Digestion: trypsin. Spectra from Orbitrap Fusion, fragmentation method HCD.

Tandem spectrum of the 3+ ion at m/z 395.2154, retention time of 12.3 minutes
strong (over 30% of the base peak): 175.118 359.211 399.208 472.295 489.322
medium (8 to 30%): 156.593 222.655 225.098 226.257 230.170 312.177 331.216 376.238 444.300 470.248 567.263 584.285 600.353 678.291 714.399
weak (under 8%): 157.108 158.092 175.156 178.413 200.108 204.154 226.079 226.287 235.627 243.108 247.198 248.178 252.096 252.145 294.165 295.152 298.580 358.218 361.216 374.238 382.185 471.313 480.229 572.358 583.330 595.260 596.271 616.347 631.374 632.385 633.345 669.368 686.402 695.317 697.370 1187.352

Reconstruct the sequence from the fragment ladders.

The precursor ion (m/z 395.2154, charge 3+) has a neutral mass of 1182.624 Da.

In the y series, reading runs from the C-terminus and begins at water plus a proton (19.018):
y1 175.118: +156.100 = R
y2 312.177: +137.059 = H
y3 399.208: +87.031 = S
y4 470.248: +71.040 = A
y5 584.285: +114.037 = N
Taking the last y ion from MH+ leaves 599.35 = a stretch of undetermined residues

b-ion ladder, read starting at the N-terminus, from a single proton (1.007):
b1 359.211: +358.204 = E with the terminal +229.16
b2 472.295: +113.084 = L/I
b3 600.353: +128.058 = Q
b4 714.399: +114.046 = N

Spectrum assigned to (+229.16)-EIQNASHR (calc. 1182.631 Da). Telling L from I takes more than these masses.

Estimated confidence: very strong
Ion assignments: {"y1+": 175.118, "y2+": 312.177, "y2++": 156.593, "y3+": 399.208, "y3++": 200.108, "y4+": 470.248, "y4++": 235.627, "y5+": 584.285, "b1+": 359.211, "b2+": 472.295, "b3+": 600.353, "b4+": 714.399, "y1-H2O+": 157.108, "y1-NH3+": 158.092, "y2-H2O+": 294.165, "y2-NH3+": 295.152, "y3-NH3+": 382.185, "y5-NH3+": 567.263, "y6-NH3+": 695.317, "b3-NH3+": 583.330, "b4-NH3+": 697.370, "a1+": 331.216, "a2+": 444.300, "a3+": 572.358, "a4+": 686.402, "internal-SH": 225.098, "internal-QN": 243.108, "cleaved tag": 230.170}